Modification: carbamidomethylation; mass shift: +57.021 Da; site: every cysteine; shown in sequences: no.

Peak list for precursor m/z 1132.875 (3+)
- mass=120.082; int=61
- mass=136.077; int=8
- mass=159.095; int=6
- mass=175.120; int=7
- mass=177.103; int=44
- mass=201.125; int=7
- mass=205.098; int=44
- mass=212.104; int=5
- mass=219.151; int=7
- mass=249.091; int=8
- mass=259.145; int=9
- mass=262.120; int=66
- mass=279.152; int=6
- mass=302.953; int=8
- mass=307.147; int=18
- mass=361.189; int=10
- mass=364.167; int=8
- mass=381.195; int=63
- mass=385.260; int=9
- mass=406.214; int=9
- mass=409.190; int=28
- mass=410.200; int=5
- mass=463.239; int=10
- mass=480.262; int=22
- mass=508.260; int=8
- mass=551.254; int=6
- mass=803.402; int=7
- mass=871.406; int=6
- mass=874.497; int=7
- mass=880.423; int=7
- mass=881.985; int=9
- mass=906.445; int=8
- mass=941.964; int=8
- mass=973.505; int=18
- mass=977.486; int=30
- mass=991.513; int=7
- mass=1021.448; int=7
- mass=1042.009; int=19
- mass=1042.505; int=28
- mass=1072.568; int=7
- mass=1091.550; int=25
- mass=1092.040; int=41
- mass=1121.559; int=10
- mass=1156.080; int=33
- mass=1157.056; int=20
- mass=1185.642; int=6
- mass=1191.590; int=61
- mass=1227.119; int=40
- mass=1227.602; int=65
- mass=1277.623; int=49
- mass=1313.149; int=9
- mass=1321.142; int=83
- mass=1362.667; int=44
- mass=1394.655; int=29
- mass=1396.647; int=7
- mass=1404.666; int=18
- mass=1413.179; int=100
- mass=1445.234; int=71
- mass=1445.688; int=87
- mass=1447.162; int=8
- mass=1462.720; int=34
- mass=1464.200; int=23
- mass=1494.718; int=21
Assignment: GFGFVTM[Oxidation]STAAEVEAAAQQFNGYEFEGRPLR
Probability: 0.99
Could also be: none close
Molecular formula: C151H222N40O48S; Cleavages seen: 18 of 30; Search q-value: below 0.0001; Neutral mass: 3395.603 Da
Interpreted peaks:
- mass=120.082; int=61; id=imm. F
- mass=136.077; int=8; id=imm. Y
- mass=159.095; int=6; id=none
- mass=175.120; int=7; id=y(1)
- mass=177.103; int=44; id=a(2)
- mass=201.125; int=7; id=internal VT
- mass=205.098; int=44; id=b(2)
- mass=212.104; int=5; id=none
- mass=219.151; int=7; id=none
- mass=249.091; int=8; id=internal TM[Oxidation]
- mass=259.145; int=9; id=none
- mass=262.120; int=66; id=b(3)
- mass=279.152; int=6; id=none
- mass=302.953; int=8; id=none
- mass=307.147; int=18; id=none
- mass=361.189; int=10; id=none
- mass=364.167; int=8; id=none
- mass=381.195; int=63; id=a(4)
- mass=385.260; int=9; id=y(3)
- mass=406.214; int=9; id=none
- mass=409.190; int=28; id=b(4)
- mass=410.200; int=5; id=none
- mass=463.239; int=10; id=none
- mass=480.262; int=22; id=a(5)
- mass=508.260; int=8; id=b(5)
- mass=551.254; int=6; id=none
- mass=803.402; int=7; id=none
- mass=871.406; int=6; id=none
- mass=874.497; int=7; id=y(7)
- mass=880.423; int=7; id=b(9)-CH4SO
- mass=881.985; int=9; id=none
- mass=906.445; int=8; id=y(15)^2
- mass=941.964; int=8; id=y(16)^2
- mass=973.505; int=18; id=none
- mass=977.486; int=30; id=y(17)^2
- mass=991.513; int=7; id=none
- mass=1021.448; int=7; id=none
- mass=1042.009; int=19; id=y(18)^2
- mass=1042.505; int=28; id=y(18)^2 M+1
- mass=1072.568; int=7; id=none
- mass=1091.550; int=25; id=y(19)^2
- mass=1092.040; int=41; id=none
- mass=1121.559; int=10; id=none
- mass=1156.080; int=33; id=y(20)^2
- mass=1157.056; int=20; id=none
- mass=1185.642; int=6; id=none
- mass=1191.590; int=61; id=y(21)^2
- mass=1227.119; int=40; id=y(22)^2
- mass=1227.602; int=65; id=none
- mass=1277.623; int=49; id=y(23)^2
- mass=1313.149; int=9; id=none
- mass=1321.142; int=83; id=y(24)^2
- mass=1362.667; int=44; id=y(25)-CH4SO^2
- mass=1394.655; int=29; id=y(25)^2
- mass=1396.647; int=7; id=none
- mass=1404.666; int=18; id=none
- mass=1413.179; int=100; id=none
- mass=1445.234; int=71; id=none
- mass=1445.688; int=87; id=none
- mass=1447.162; int=8; id=none
- mass=1462.720; int=34; id=y(27)-CH4SO^2
- mass=1464.200; int=23; id=none
- mass=1494.718; int=21; id=y(27)^2

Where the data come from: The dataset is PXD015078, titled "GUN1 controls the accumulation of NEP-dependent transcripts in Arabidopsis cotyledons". In terms of species, the sample is from Arabidopsis thaliana. Experimental condition: strain: Col-0; genotype: wild type; material: seedlings (cotyledons); treatment: lincomycin; time: 6 days after sowing; extract: soluble protein fraction. Proteolysis was carried out with trypsin. These spectra were measured on Q Exactive.